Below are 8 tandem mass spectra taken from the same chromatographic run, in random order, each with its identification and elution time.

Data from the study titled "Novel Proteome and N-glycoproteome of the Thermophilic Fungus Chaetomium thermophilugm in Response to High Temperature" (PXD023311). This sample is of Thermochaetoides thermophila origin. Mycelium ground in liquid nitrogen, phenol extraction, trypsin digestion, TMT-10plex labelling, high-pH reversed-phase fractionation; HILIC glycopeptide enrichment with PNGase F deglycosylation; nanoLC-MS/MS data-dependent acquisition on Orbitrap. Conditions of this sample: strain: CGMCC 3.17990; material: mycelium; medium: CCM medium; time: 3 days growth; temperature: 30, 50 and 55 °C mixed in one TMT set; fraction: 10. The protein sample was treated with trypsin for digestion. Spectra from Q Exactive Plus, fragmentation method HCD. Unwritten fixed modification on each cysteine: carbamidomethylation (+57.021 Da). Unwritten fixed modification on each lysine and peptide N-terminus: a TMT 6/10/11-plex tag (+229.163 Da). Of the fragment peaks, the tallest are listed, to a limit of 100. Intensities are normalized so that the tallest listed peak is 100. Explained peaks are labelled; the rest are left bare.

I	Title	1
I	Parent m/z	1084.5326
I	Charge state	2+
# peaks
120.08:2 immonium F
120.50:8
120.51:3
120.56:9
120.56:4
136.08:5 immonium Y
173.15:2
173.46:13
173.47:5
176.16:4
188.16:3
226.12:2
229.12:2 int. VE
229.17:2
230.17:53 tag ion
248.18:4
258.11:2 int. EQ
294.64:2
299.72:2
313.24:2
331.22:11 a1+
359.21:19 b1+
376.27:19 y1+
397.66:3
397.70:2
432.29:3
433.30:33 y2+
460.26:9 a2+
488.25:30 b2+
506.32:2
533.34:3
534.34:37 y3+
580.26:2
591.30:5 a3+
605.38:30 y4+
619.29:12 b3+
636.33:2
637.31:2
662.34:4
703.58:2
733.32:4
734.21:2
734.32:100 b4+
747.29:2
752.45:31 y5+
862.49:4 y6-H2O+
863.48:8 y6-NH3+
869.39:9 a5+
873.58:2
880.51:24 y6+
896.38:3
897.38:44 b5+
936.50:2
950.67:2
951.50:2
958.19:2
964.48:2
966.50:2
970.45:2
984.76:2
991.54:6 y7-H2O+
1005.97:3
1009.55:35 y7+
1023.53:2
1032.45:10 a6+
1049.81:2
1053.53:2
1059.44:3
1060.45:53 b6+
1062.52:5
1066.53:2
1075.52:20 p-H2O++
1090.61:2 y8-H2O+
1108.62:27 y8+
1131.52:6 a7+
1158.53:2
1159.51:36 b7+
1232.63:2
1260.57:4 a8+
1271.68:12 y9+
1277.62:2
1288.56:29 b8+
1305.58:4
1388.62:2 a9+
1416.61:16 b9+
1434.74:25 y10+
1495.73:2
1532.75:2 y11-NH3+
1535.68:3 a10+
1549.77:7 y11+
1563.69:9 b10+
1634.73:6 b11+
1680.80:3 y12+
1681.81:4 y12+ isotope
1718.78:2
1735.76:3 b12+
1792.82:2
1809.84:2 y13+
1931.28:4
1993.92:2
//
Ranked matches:
1. EEMDYYVEQFATGK, probability 99%
Recorded at 32.5 min

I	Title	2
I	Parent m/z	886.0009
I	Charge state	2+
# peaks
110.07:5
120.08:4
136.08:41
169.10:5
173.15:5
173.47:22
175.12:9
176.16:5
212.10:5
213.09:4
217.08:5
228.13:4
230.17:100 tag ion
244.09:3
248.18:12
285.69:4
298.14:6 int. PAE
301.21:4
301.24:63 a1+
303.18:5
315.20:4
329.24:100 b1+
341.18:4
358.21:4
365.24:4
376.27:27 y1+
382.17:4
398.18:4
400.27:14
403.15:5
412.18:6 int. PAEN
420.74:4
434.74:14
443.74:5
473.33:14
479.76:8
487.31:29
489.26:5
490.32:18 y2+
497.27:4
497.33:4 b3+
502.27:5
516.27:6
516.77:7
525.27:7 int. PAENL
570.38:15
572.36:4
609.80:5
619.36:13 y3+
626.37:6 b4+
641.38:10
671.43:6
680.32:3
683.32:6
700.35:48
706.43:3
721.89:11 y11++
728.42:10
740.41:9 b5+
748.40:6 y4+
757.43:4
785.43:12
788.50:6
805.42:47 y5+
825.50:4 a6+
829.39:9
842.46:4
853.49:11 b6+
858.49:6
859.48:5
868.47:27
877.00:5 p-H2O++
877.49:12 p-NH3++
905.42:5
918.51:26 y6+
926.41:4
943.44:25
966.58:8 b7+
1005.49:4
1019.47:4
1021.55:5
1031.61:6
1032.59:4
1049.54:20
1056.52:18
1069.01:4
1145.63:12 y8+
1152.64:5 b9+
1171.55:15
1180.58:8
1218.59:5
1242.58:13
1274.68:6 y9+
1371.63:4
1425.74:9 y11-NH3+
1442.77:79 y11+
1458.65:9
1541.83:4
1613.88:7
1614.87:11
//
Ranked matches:
1. VPAENLLGEENK, probability 99%
Recorded at 22.9 min

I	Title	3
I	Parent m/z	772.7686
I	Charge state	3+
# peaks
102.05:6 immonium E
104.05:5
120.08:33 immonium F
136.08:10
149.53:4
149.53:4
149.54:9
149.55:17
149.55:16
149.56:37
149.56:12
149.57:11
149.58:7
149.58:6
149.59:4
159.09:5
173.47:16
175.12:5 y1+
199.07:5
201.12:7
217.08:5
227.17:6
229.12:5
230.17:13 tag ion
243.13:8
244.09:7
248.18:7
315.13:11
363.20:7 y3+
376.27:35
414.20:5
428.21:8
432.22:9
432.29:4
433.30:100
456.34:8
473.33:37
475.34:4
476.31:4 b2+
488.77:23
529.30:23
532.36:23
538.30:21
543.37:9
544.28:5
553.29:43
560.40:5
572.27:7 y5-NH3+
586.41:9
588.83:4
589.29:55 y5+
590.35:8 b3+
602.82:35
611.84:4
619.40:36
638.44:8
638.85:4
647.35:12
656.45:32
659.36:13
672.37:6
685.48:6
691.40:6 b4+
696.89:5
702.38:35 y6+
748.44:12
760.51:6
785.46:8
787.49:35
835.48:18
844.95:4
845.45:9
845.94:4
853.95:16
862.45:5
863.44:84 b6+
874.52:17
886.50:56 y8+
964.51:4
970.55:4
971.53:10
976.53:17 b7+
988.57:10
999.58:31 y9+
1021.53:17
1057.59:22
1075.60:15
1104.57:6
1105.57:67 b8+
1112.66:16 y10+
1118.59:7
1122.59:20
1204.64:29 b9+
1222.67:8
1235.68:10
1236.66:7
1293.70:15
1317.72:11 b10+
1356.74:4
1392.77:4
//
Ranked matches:
1. FVNTGDIEVLLIALPESTR, probability 99%
Recorded at 36.2 min

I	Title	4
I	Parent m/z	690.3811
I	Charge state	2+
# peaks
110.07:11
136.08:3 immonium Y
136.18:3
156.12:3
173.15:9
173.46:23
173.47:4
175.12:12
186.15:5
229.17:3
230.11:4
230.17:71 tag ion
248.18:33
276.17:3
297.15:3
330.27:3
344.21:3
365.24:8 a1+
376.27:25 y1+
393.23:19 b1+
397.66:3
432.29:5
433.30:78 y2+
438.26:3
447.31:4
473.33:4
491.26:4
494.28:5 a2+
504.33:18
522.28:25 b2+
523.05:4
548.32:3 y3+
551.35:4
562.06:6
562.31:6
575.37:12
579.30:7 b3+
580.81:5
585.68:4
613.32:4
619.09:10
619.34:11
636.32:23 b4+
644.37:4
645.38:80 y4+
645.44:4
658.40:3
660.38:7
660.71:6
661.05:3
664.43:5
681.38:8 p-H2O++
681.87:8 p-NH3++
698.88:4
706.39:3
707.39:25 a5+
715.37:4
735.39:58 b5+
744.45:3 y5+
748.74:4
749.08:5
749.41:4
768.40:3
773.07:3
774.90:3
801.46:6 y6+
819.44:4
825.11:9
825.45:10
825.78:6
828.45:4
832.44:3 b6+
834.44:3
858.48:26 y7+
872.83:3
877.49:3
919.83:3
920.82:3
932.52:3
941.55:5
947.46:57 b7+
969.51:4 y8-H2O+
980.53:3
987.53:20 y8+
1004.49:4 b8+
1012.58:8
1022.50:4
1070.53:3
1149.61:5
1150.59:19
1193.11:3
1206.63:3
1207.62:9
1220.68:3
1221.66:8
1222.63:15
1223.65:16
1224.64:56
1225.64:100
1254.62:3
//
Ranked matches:
1. YEGGVPDGK, probability 99%
Recorded at 15.2 min

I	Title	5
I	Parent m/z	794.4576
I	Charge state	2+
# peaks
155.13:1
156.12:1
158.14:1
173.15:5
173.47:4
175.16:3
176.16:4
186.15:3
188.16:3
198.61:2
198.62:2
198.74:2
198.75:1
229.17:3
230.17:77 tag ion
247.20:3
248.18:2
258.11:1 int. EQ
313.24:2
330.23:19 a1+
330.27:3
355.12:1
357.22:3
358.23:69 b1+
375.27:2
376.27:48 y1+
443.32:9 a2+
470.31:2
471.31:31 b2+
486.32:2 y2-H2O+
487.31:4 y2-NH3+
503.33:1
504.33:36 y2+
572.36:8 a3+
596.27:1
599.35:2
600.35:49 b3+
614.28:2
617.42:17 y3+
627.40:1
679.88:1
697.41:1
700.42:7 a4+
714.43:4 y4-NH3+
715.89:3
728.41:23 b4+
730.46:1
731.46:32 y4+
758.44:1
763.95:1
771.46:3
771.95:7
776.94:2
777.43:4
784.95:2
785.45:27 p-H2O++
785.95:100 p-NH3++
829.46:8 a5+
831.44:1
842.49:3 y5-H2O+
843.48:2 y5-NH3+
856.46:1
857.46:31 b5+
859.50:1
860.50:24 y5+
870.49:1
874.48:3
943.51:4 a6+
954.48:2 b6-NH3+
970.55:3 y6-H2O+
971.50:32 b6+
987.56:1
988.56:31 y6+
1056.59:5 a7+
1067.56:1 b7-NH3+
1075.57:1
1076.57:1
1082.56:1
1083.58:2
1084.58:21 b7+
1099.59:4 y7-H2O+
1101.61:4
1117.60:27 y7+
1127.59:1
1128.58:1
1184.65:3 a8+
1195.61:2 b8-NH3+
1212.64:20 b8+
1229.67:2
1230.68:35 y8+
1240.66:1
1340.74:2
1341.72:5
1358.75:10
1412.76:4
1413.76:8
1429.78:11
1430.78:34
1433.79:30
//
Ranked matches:
1. QLEQENLQK, probability 99%
Recorded at 15.2 min

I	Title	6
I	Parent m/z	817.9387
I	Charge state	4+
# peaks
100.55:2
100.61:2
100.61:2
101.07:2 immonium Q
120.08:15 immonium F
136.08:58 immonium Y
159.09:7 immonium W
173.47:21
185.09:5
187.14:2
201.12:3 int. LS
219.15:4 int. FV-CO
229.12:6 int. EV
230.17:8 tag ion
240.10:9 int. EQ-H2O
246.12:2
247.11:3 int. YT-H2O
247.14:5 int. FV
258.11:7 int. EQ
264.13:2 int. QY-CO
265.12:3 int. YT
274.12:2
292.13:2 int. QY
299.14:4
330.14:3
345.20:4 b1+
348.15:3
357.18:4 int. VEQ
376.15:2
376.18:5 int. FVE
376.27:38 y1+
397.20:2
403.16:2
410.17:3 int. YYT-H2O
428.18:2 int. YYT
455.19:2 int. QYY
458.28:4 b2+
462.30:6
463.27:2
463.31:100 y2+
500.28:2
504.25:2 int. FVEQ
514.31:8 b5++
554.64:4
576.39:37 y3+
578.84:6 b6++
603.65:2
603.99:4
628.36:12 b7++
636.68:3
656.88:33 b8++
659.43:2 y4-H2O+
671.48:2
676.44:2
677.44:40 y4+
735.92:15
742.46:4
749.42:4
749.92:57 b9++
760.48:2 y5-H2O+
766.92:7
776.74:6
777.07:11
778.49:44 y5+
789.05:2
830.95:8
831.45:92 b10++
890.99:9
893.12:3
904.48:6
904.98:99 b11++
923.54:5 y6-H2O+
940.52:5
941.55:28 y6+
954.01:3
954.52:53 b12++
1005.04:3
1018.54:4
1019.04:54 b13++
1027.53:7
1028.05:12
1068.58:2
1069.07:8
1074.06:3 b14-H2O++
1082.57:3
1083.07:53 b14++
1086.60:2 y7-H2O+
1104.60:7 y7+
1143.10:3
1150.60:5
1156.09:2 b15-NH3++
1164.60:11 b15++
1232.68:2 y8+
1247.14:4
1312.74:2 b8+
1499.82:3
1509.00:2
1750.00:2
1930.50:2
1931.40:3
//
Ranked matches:
1. DLPKDEVGWYFVEQYYTTLSK, probability 99%
Recorded at 34.6 min

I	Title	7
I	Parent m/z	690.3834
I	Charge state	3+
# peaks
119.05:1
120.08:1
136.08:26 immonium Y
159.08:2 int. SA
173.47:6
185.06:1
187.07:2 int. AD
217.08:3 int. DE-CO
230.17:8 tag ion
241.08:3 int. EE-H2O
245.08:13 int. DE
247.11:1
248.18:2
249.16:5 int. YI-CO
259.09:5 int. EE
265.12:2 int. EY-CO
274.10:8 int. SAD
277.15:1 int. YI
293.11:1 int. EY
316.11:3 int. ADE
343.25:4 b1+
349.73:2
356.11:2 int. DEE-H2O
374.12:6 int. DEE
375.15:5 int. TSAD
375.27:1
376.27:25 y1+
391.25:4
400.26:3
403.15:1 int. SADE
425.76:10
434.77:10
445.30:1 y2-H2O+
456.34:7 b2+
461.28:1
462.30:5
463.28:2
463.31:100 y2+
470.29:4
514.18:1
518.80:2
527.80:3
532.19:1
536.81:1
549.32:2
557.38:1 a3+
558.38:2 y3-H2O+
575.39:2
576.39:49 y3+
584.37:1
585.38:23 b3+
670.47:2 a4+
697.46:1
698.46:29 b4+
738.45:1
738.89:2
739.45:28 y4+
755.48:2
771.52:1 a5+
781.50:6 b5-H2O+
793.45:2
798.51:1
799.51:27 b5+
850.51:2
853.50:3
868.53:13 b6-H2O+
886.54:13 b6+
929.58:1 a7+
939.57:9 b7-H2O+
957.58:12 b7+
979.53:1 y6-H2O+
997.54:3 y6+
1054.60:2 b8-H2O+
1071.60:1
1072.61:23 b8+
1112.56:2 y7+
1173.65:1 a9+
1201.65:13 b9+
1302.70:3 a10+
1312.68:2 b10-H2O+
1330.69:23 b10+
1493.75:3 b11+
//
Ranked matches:
1. LIELTSADEEYISK, probability 99%
Recorded at 29.8 min

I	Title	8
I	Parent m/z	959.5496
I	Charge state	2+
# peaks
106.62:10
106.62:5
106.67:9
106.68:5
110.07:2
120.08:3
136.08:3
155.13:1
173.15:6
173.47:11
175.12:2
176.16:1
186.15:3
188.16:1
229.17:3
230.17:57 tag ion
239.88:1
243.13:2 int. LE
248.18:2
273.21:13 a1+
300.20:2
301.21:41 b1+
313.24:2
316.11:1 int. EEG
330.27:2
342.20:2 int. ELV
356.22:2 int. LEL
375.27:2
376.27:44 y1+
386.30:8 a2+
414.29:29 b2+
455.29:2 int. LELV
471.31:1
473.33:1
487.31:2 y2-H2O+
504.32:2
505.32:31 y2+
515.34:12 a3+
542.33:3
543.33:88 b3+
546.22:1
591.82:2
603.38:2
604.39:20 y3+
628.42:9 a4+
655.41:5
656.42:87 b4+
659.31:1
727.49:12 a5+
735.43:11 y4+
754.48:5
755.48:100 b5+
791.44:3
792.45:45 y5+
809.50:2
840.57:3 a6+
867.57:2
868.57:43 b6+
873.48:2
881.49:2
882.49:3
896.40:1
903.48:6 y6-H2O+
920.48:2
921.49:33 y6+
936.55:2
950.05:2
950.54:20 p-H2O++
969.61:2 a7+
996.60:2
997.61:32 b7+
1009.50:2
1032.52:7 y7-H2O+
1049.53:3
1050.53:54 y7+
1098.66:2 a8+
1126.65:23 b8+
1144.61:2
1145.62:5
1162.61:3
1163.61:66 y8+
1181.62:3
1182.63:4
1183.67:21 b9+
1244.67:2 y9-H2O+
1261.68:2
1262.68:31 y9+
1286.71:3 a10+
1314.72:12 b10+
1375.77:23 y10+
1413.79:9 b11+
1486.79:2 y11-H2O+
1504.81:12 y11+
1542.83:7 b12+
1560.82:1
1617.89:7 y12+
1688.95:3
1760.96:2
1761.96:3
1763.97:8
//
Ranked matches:
1. ALELVIEEGMVEK, probability 99%
Recorded at 33.7 min